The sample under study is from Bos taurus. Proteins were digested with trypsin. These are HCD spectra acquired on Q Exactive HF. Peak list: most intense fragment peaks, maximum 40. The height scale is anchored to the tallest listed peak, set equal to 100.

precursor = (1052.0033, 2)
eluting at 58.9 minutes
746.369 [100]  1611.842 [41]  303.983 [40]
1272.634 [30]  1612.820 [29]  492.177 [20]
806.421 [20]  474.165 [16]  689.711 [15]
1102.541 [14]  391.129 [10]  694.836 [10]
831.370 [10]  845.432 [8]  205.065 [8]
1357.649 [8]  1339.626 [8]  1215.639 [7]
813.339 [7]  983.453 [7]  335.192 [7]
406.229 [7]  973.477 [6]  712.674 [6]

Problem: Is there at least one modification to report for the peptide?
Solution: Yes, it has oxidation on M1.

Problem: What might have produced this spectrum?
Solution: M[+15.9949]GGETPELGLEQVPQDASTK [99%]

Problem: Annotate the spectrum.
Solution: 746.37 y7+, 1611.84 y15+, 1272.63 y12+, 492.18 b5+, 806.42 y15++, 474.17 b5-H2O+, 1102.54 y10+, 391.13 b4+, 831.37 b8+, 845.43 y8+, 205.07 b2+, 1357.65 b13+, 1339.63 b13-H2O+, 1215.64 y11+, 813.34 b8-H2O+, 983.45 b10-H2O+, 335.19 y3+, 406.23 y4+, 973.48 y9+

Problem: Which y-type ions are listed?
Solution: y3, y4, y7, y8, y9, y10, y11, y12 and y15.

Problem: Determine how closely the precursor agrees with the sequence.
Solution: Referenced to the computed m/z of 1051.9992, the error is +3.9 ppm.

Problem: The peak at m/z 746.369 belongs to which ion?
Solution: The ion at m/z 746.369 is y7+, corresponding to the last 7 residues (PQDASTK), charge 1+.

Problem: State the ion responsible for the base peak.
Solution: The annotation at m/z 746.369 is y7+, which stands for the last 7 residues (PQDASTK), charge 1+.